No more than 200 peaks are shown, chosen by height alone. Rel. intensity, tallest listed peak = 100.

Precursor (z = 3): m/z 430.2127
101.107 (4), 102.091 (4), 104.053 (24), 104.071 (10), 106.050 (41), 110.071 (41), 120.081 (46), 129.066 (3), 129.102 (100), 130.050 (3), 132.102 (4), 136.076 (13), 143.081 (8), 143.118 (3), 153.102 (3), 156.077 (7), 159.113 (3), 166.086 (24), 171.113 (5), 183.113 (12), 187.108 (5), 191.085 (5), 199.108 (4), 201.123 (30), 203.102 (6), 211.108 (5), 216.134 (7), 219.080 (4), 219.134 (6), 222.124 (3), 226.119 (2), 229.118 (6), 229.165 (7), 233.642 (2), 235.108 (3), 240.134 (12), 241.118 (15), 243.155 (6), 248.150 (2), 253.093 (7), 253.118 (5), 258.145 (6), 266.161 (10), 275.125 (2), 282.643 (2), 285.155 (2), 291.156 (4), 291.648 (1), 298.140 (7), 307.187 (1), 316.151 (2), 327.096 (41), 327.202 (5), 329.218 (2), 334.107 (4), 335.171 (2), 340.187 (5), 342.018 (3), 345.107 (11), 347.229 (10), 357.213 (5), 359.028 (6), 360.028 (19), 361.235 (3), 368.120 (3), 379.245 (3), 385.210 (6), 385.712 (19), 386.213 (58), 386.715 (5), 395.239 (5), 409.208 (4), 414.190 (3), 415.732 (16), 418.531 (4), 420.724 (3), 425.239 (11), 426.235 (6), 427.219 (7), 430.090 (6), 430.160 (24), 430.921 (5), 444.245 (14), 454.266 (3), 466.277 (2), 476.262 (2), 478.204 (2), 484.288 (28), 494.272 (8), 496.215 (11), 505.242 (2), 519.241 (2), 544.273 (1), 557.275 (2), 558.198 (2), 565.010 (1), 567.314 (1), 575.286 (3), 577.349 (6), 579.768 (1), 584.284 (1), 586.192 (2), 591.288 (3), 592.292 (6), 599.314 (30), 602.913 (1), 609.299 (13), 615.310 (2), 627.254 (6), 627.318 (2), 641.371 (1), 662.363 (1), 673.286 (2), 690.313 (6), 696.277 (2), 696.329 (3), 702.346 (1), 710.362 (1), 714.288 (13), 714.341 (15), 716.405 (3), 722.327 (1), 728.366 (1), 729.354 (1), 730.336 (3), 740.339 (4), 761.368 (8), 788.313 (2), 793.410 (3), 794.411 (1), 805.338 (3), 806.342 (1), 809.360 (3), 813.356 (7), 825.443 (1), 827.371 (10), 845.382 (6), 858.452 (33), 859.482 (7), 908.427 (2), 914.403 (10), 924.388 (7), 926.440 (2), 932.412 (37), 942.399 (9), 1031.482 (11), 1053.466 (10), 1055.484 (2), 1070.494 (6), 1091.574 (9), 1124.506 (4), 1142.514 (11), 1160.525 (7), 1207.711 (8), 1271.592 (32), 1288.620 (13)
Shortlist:
* KEVSMDDHKLS	0.99
Chemical formula: C53H89N15O20S
Calculated monoisotopic mass: 1287.6129 Da
Mass error: +2.6 ppm
Share of listed intensity explained: 39%
Cleavages seen: 10 of 10
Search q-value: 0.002
Taxon: Homo sapiens
Residues the ladder does not order: none
Assignments:
101.107,a(1)
104.053,imm(M)
106.050,y(1)
110.071,imm(H)
201.123,y(2)-H2O
219.134,y(2)
233.642,y(4)-H2O++
240.134,b(2)-H2O
241.118,b(2)-NH3
258.145,b(2)
291.156,y(5)-H2O++
291.648,y(5)-NH3++
298.140,internal EVS-H2O
316.151,internal EVS
329.218,a(3)
334.107,internal SMD
340.187,b(3)-NH3
347.229,y(3)
357.213,b(3)
368.120,internal DDH
379.245,internal HKL
414.190,y(7)-H2O++
426.235,b(4)-H2O
427.219,b(4)-NH3
444.245,b(4)
466.277,y(4)-H2O
484.288,y(4)
494.272,internal DHKL
496.215,internal DDHK
557.275,b(5)-H2O
575.286,b(5)
592.292,b(10)++
599.314,y(5)
673.286,b(6)-NH3
690.313,b(6)
696.329,y(6)-H2O
714.341,y(6)
788.313,b(7)-NH3
805.338,b(7)
806.342,b(7) 13C
827.371,y(7)-H2O
845.382,y(7)
914.403,y(8)-H2O
924.388,b(8)-H2O
932.412,y(8)
942.399,b(8)
1031.482,y(9)
1053.466,b(9)-NH3
1070.494,b(9)
1142.514,y(10)-H2O
1160.525,y(10)
1288.620,parent

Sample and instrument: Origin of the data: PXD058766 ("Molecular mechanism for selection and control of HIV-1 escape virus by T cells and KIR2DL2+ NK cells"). Species listed for the study: Homo sapiens and Human immunodeficiency virus 1. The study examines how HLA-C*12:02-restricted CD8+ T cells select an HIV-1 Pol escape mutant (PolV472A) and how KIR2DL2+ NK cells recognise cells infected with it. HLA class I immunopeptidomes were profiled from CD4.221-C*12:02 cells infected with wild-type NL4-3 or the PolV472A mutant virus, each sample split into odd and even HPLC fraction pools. Sample conditions: strain: CD4.221-C*12:02; material: B lymphoblastoid cells; treatment: HIV-1 NL4-3 PolV472A infection; genotype: virus Pol V472A mutant; time: 3 days post infection; extract: HLA class I peptides (W6/32 immunoprecipitation); fraction: even fraction pool. Undigested sample; no protease applied. Data acquired on Q Exactive HF.